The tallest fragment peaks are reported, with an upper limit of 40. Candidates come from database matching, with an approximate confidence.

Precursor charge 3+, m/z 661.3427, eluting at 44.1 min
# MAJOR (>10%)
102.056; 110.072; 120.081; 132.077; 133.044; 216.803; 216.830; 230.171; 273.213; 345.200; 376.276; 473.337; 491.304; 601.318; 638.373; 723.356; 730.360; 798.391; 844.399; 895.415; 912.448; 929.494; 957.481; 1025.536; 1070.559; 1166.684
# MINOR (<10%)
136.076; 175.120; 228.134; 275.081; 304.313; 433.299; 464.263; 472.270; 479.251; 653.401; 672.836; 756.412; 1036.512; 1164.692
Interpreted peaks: [(376.276, "y(1) +K[+229.1629]"), (491.304, "y(2) +D"), (638.373, "y(3) +F"), (798.391, "y(4) +C[+57.0215]"), (912.448, "y(5) +N"), (1025.536, "y(6) +L"), (472.270, "b(2) +[+229.1629]-QN"), (601.318, "b(3) +E"), (730.360, "b(4) +E"), (844.399, "b(5) +N"), (957.481, "b(6) +I"), (1070.559, "b(7) +L"), (895.415, "y(5)-NH3"), (929.494, "a(6)"), (228.134, "int(NI)"), (275.081, "int(NC[+57.0215])"), (102.056, "Imm-E"), (120.081, "Imm-F"), (133.044, "Imm-C(cam)"), (230.171, "intact tag")]
Shortlist:
- [+229.1629]-QNEENILNC[+57.0215]FDK[+229.1629] 0.99
Chemical formula: C79[13C]8H138N20[15N]2O28S
Calculated mass: 1980.9981 Da
Explained intensity: 72%
Backbone bonds with an ion: 10 of 11
Source protein: Pre-mRNA-processing factor 39 (Prpf39, D4A5S9)
Protein positions: 541-552
Precursor neutral mass: 1981.006 Da
Residues whose order the peaks leave open: Q1-N2

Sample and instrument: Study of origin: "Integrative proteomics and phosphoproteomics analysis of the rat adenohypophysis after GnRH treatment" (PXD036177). Sample source (organism): Rattus norvegicus. Sample conditions: material: adenohypophysis; multiplexed conditions: negative control and GnRH (gonadorelin) treated. Enzyme: trypsin. The spectra come from Q Exactive HF, and fragmentation was by HCD.